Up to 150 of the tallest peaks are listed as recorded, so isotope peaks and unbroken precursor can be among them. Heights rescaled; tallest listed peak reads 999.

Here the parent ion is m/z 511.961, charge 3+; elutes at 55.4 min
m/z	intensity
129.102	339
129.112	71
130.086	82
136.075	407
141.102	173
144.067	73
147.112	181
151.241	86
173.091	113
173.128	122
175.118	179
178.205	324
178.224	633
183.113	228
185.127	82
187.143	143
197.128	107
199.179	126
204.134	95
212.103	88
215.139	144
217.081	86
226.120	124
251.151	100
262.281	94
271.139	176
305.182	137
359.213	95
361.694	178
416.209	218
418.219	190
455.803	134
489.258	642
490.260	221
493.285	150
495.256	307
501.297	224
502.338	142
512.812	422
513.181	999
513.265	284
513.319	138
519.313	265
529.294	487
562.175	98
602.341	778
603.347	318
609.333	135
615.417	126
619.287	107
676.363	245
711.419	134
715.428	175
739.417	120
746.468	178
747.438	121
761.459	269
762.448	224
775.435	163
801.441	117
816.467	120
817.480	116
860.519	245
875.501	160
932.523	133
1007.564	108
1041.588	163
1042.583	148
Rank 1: K(gg)IHPQTIIAGWR
Reliability: very high, 99%
Mods: a diglycine remnant of ubiquitin on K1
Share of listed intensity explained: 24%
Backbone bonds with an ion: 7 of 11
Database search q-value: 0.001
Protein: T-complex protein 1 subunit beta (CCT2, P78371)
Position in protein: 120-131
Organism: Homo sapiens
Measured neutral mass: 1532.861 Da
Fragment ions: y1 (175.118), y3 (418.219), y4 (489.258), y5 (602.341), y6 (715.428), y7 (816.467), y9 (1041.588), b3 (493.285), b7 (932.523), b6-H2O (801.441), immonium R (129.112), y4 isotope (490.260), y5 isotope (603.347), y9 isotope (1042.583)

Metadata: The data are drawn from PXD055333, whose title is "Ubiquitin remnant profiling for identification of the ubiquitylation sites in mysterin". The sample originates from Homo sapiens. Experimental condition: strain: HEK293T; material: cells; genotype: mysterin RING finger mutant (H4014N) overexpression; extract: K-ε-GG ubiquitin remnant peptide enrichment. Proteins were cut into peptides with trypsin. Peptides were fragmented with HCD and the spectra were recorded on Orbitrap Fusion Lumos.